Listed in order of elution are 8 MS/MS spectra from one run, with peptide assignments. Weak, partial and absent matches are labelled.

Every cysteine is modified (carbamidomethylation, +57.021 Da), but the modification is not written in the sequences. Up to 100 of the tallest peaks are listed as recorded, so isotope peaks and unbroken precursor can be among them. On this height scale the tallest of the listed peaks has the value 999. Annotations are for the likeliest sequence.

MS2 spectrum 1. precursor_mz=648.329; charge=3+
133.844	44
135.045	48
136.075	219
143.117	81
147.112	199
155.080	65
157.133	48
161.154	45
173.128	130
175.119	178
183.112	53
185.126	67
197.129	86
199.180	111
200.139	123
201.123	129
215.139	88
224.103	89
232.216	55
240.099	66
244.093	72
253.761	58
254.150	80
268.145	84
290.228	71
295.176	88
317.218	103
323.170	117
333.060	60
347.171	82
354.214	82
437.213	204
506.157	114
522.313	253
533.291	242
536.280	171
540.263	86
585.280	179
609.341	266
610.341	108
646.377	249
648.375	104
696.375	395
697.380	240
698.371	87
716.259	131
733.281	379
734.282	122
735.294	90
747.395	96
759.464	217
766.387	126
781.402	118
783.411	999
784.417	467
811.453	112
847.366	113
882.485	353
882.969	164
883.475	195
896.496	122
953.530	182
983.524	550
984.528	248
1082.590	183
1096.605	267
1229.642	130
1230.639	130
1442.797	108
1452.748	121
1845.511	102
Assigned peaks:
y1	175.119
y4	522.313
y5	609.341
y6	696.375
y7	783.411
y8	882.485
y9	983.524
y10	1096.605
b4	506.157
b6	733.281
y7-NH3	766.387
b6-NH3	716.259
TV-CO internal	173.128
TV-H2O internal	183.112
LT-H2O internal	197.129
TV internal	201.123
LT internal	215.139
NE internal	244.093
y5 iso1	610.341
y6 iso1	697.380
b6 iso1	734.282
y7 iso1	784.417
y9 iso1	984.528
Possible sequences:
* M(ox)DNENLLLTVSSSPHIR at M+1: 99%
Molecular formula: C81H136N24O29S
From protein: Ion-translocating oxidoreductase complex subunit D (rnfD, E6MFT1)

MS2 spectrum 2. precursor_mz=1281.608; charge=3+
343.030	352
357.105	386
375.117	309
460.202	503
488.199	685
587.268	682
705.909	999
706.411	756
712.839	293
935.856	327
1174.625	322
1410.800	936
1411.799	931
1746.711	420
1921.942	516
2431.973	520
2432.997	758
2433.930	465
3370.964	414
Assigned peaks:
y12	1410.800
y12++	705.909
b4	375.117
b5	488.199
b6	587.268
b22	2431.973
b4-H2O	357.105
a5	460.202
y12++ iso1	706.411
y12 iso1	1411.799
Possible sequences:
* DDSGLVVDYETEGDFPKYGNDDPRADEIAVWLLK at M+1: 55%
* DDSGLVVDYETEGDFPKYGN(deam)DDPRADEIAVWLLK: 5%
* anything else: 40%

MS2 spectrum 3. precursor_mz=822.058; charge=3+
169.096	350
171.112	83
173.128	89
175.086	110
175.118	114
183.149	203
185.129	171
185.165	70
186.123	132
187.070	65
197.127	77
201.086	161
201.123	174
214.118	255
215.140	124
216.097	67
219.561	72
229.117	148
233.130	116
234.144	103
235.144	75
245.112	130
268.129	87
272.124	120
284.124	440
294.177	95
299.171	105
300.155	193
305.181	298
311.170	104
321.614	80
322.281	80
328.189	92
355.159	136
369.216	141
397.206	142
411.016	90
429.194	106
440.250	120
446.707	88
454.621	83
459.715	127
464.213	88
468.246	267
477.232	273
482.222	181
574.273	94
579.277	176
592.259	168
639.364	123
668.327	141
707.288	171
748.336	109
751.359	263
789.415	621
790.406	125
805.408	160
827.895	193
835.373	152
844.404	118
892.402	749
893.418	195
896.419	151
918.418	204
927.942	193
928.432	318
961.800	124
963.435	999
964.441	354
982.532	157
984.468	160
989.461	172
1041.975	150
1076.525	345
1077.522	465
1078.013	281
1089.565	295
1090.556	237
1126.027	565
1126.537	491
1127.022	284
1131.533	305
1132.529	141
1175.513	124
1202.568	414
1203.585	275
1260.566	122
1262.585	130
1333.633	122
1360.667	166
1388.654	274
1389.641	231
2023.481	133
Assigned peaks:
y2	234.144
y3	305.181
y5	477.232
y6	592.259
y7	707.288
y8	835.373
y9	892.402
y9++	446.707
y10	963.435
y10++	482.222
y11	1076.525
y12	1262.585
y13	1333.633
y16++	827.895
y18++	927.942
y19++	984.468
y20++	1041.975
y21++	1077.522
y22++	1126.027
b3	214.118
b4	311.170
b12	1131.533
b13	1202.568
b14	1388.654
b19-NH3++	928.432
a3	186.123
AP internal	169.096
LA internal	185.129
AD internal	187.070
AE internal	201.086
DL-CO internal	201.123
DL internal	229.117
AEA internal	272.124
PAD internal	284.124
ADL internal	300.155
APAD internal	355.159
PADL internal	397.206
PADLA internal	468.246
y10 iso1	964.441
y22++ iso1	1126.537
b12 iso1	1132.529
Possible sequences:
* AAAPADLAEAIDAWIAGKDDGDASK with a sodium ion in place of a proton (+21.982 Da); the site is not settled: 90%
From protein: Pyruvate:ferredoxin oxidoreductase (nifJ, E6MEU9)

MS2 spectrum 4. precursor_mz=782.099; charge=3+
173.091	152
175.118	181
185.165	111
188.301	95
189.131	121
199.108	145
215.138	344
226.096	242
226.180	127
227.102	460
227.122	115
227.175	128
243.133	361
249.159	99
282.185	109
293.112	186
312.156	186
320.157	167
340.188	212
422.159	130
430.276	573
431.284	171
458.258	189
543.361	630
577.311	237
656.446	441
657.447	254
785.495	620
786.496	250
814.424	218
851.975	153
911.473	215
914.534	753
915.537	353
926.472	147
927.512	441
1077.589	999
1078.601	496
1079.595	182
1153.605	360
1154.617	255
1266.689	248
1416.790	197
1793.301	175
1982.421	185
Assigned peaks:
y1	175.118
y4	430.276
y5	543.361
y6	656.446
y7	785.495
y8	914.534
y9	1077.589
y12	1416.790
b2	243.133
b7	814.424
b8	927.512
b10	1153.605
b10++	577.311
b11	1266.689
b3-H2O	312.156
a2	215.138
PE-CO internal	199.108
PE internal	227.102
LI internal	227.175
YE internal	293.112
LPE internal	340.188
ESIK internal	458.258
y6 iso1	657.447
y7 iso1	786.496
y8 iso1	915.537
y9 iso1	1078.601
y9 iso2	1079.595
b10 iso1	1154.617
Possible sequences:
* IESIKENLPEIYEELIAIAR at M+1: 99%
Molecular formula: C106H175N25O34
From protein: Pyruvate, phosphate dikinase (ppdK, E6MEY3)

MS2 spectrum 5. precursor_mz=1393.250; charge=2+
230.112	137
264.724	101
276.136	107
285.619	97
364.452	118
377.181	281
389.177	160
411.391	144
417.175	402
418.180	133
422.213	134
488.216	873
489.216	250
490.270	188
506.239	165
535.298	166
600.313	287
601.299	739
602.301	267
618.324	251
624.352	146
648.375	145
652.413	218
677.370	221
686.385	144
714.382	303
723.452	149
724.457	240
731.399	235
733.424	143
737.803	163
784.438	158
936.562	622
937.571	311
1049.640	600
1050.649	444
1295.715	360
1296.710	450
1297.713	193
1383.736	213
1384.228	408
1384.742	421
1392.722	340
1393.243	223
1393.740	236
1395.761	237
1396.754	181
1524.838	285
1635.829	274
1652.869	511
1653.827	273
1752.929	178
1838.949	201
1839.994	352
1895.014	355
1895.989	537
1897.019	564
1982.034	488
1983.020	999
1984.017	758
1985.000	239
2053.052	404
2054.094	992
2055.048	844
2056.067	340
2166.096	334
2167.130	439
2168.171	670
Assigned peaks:
y6	652.413
y7	723.452
y10	936.562
y11	1049.640
y13	1295.715
y19	1895.014
y20	1982.034
y21	2053.052
b2	230.112
b6	618.324
b7	731.399
b4-NH3	417.175
b5-NH3	488.216
b6-H2O	600.313
b6-NH3	601.299
b7-NH3	714.382
b8-H2O	784.438
p-NH3++	1383.736
GFA internal	276.136
TGFA internal	377.181
b4-NH3 iso1	418.180
b5-NH3 iso1	489.216
b6-NH3 iso1	602.301
y7 iso1	724.457
y10 iso1	937.571
y11 iso1	1050.649
y13 iso1	1296.710
y13 iso2	1297.713
p-NH3++ iso1	1384.228
p-NH3++ iso2	1384.742
Possible sequences:
* QTGFALLASGSVQEVMDIGGVAHLAAIK at M+2: 55%
* QTGFALLASGSVQ(deam)EVMDIGGVAHLAAIK at M+1: 35%
From protein: Pyruvate:ferredoxin oxidoreductase (nifJ, E6MEU9)

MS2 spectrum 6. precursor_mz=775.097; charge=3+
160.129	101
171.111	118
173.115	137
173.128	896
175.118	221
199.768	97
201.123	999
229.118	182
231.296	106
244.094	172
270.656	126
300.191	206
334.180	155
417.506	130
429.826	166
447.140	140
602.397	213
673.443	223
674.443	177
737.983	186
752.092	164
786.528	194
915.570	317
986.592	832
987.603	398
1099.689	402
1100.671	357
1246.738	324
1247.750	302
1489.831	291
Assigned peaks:
y1	175.118
y5	602.397
y6	673.443
y7	786.528
y8	915.570
y9	986.592
y10	1099.689
y11	1246.738
y13	1489.831
b2	201.123
b3	300.191
a2	173.128
GL internal	171.111
VE internal	229.118
DQ internal	244.094
y6 iso1	674.443
y9 iso1	987.603
y11 iso1	1247.750
Possible sequences:
* SIVEYGLADQFIAEIASVIKR at M+1: 99%
Molecular formula: C106H172N26O32
From protein: Fructose-1,6-bisphosphatase class 3 (fbp, E6MHN4)

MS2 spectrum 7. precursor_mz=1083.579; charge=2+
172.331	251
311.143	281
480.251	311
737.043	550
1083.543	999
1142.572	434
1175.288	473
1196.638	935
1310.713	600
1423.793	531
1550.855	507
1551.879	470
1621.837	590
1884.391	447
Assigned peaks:
y4	480.251
y10	1196.638
y14	1550.855
Possible sequences:
* AITEEAGALLIFDEVITGFR at M+1: 60%
* anything else: 40%

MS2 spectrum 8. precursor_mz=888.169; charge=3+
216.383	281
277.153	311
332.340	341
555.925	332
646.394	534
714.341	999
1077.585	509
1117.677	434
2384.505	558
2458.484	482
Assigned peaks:
y6	646.394
y11	1117.677
b6	714.341
YL internal	277.153
Possible sequences:
* RDEEAIKYLIEALTLTGVAMALIK at M+1: 60%
* anything else: 40%

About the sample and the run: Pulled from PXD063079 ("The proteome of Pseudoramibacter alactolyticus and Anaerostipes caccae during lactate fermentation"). Species in the dataset: Anaerostipes caccae and Pseudoramibacter alactolyticus. The sample: material: cells; time: mid-exponential phase. enzyme=trypsin. Instrument = Q Exactive; fragmentation = HCD.